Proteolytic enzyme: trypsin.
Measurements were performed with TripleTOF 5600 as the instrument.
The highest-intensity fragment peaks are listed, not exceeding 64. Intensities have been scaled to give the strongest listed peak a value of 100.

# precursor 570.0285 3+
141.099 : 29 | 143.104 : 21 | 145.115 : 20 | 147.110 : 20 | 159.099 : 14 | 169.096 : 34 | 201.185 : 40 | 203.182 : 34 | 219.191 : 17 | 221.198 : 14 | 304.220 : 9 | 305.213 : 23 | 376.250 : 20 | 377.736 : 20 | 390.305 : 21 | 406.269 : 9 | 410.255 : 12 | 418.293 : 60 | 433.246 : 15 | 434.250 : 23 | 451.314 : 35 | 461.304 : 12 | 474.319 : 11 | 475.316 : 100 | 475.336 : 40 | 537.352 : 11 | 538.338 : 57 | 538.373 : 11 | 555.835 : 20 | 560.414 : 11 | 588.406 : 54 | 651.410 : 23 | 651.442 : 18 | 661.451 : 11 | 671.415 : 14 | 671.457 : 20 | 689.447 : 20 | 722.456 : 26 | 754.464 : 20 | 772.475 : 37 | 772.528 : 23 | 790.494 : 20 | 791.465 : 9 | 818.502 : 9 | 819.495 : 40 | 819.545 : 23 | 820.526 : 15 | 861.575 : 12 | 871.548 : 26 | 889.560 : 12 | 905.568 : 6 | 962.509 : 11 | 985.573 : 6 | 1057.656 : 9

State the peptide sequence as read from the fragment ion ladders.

In neutral form, the 3+ precursor at m/z 570.0285 has a mass of 1707.064 Da.

We read the y series from the C-terminus, starting from water plus a proton (19.018):
y1 451.314: +432.296 = K(+304.21)
y2 538.338: +87.024 = S
y4 722.456: +184.118 = possibly A + L/I
MH+ exceeds the last y ion by 985.61, corresponding to residues left unassigned

With a proton (1.007) as the starting point, the b ladder from the N-terminus reads:
b1 418.293: +417.286 = L/I with the terminal +304.21
b2 475.316: +57.023 = G
b3 588.406: +113.090 = L/I
b4 689.447: +101.041 = T
b5 790.494: +101.047 = T
b6 889.560: +99.066 = V
b8 1057.656: +168.096 = possibly A + P
Last b ion to whole peptide (MH+, less water): 632.40 = residues left unassigned

Between the cleavages of b 889.560 and y 722.456, by the precursor mass: 97.06 = P
Between the cleavages of b 1057.656 and y 722.456, by the precursor mass: 71.03 = A
Between the cleavages of b 1057.656 and y 538.338, by the precursor mass: 113.08 = L/I

Record: peptide (itraq8)-LGITTVPALSK(itraq8), matched; mass 1707.076 Da, calculated. These steps cannot tell L from I.

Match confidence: secure
Assigned peaks:
y1: 451.314
y2: 538.338
y3: 651.442
y4: 722.456
y5: 819.545
y5(2+): 410.255
b1: 418.293
b2: 475.316
b3: 588.406
b4: 689.447
b5: 790.494
b6: 889.560
b8: 1057.656
b4-18: 671.457
b5-18: 772.475
b6-18: 871.548
a1: 390.305
a3: 560.414
a4: 661.451
a6: 861.575
int(PA-28): 141.099
int(PA): 169.096
tag ion: 305.213